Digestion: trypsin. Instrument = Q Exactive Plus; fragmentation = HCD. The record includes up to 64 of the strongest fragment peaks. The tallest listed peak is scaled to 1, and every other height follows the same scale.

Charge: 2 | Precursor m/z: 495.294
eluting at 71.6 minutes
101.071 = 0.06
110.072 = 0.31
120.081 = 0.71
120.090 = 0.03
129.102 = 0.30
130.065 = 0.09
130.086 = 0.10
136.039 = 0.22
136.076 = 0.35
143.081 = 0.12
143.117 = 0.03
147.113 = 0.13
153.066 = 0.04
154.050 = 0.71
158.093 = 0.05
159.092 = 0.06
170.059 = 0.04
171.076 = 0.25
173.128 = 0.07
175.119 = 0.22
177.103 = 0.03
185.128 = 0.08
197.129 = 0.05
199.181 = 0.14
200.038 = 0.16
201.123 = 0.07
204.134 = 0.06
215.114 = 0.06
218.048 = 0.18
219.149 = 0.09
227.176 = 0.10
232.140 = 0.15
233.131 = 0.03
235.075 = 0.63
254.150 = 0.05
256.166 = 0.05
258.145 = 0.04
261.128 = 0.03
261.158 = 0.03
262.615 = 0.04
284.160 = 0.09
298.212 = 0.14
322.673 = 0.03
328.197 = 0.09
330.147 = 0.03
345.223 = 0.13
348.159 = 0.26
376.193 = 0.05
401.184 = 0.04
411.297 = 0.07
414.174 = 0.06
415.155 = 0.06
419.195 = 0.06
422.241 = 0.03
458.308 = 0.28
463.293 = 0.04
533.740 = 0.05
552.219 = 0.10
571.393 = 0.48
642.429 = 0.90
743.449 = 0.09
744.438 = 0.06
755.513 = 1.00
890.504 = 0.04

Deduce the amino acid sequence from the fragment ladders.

Precursor (2+) at m/z 495.294: neutral mass 988.573 Da.

Series: y; read from: C-terminus; start: water plus a proton (19.018):
y1 175.119: +156.101 = R
y2 232.140: +57.021 = G
y3 345.223: +113.083 = L/I
y4 458.308: +113.085 = L/I
y5 571.393: +113.085 = L/I
y6 642.429: +71.036 = A
y7 755.513: +113.084 = L/I
Remainder from the last y ion to MH+: 234.07 = a gap, perhaps M(+15.99) + S

With a proton (1.007) as the starting point, the b ladder from the N-terminus reads:
b2 235.075: +234.068 = a gap, perhaps M(+15.99) + S
b3 348.159: +113.084 = L/I
b4 419.195: +71.036 = A

Sequence with mass gaps: [234.068]LALLLGR. L = Leu or Ile.

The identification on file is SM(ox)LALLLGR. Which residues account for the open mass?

234.068 Da is SM(ox), whose residues add up to 234.067.
Its calculated mass is 988.574 Da, and the precursor gives 988.573.

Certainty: firm, 99%
Ion assignments: y1 at 175.119; y2 at 232.140; y3 at 345.223; y4 at 458.308; y5 at 571.393; y6 at 642.429; y7 at 755.513; b2 at 235.075; b3 at 348.159; b4 at 419.195; y1-NH3 at 158.093; y2-NH3 at 215.114; y3-NH3 at 328.197; b2-CH4SO at 171.076; b3-CH4SO at 284.160; b3-H2O at 330.147; b4-H2O at 401.184; parent-CH4SO++ at 463.293; int. LA at 185.128; int. LL-CO at 199.181; int. LL at 227.176; int. M(ox)L-CO at 233.131; int. M(ox)L at 261.128; int. LAL at 298.212; int. LALL at 411.297